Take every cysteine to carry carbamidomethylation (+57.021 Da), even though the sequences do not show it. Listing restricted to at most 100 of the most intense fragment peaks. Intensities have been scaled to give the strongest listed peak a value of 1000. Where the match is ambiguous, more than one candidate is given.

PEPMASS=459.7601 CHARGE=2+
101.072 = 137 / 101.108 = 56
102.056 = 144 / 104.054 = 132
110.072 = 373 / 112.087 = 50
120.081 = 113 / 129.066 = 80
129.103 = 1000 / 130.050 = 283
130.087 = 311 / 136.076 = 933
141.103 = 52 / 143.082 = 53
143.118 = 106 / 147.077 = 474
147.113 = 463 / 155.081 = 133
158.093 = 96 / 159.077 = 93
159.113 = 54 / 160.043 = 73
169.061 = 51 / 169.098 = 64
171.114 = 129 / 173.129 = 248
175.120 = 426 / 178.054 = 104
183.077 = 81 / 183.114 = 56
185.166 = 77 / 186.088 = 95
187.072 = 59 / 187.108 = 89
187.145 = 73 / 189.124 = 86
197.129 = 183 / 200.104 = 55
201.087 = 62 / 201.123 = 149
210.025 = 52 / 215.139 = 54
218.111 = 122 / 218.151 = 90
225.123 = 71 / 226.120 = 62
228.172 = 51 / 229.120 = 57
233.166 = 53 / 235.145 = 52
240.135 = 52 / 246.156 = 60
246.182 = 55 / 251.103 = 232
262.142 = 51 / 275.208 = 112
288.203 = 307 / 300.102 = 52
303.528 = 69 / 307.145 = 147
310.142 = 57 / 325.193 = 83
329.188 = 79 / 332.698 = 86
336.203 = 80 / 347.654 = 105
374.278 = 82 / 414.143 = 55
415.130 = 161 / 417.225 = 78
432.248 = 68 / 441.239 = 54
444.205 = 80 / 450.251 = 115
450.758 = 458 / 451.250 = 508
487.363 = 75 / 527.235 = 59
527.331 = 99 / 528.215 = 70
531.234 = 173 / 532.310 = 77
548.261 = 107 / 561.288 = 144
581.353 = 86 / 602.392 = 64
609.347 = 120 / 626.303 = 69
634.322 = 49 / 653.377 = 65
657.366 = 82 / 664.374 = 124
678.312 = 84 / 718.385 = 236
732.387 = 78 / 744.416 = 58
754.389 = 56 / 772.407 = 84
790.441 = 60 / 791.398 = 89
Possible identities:
  QGMDLVKK | very strong
Mods: none
Calculated mass: 917.5004 Da
Precursor error: +5.7 ppm
Share of listed intensity explained: 32%
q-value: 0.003
Order taken from the database: none
Ion assignments: 147.113 [y(1)]; 275.208 [y(2)]; 374.278 [y(3)]; 487.363 [y(4)]; 602.392 [y(5)]; 790.441 [y(7)]; 186.088 [b(2)]; 772.407 [b(7)]; 129.103 [y(1)-H2O]; 130.087 [y(1)-NH3]; 169.061 [b(2)-NH3]; 300.102 [b(3)-NH3]; 414.143 [b(4)-H2O]; 415.130 [b(4)-NH3]; 527.235 [b(5)-H2O]; 528.215 [b(5)-NH3]; 626.303 [b(6)-H2O]; 754.389 [b(7)-H2O]; 101.072 [a(1)]; 158.093 [a(2)]; 744.416 [a(7)]; 450.758 [parent-H2O++]; 451.250 [parent-NH3++]; 101.108 [imm. K]; 104.054 [imm. M]

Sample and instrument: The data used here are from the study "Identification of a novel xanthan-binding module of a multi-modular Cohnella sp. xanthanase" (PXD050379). Organism: Cohnella sp. Recorded for this sample: strain: 56 VKM B-36720; genome: JAZDQE000000000; material: culture supernatant (secretome); extract: in-gel tryptic digest. Digest: trypsin. Instrument used: Q Exactive HF. Fragmentation used: HCD.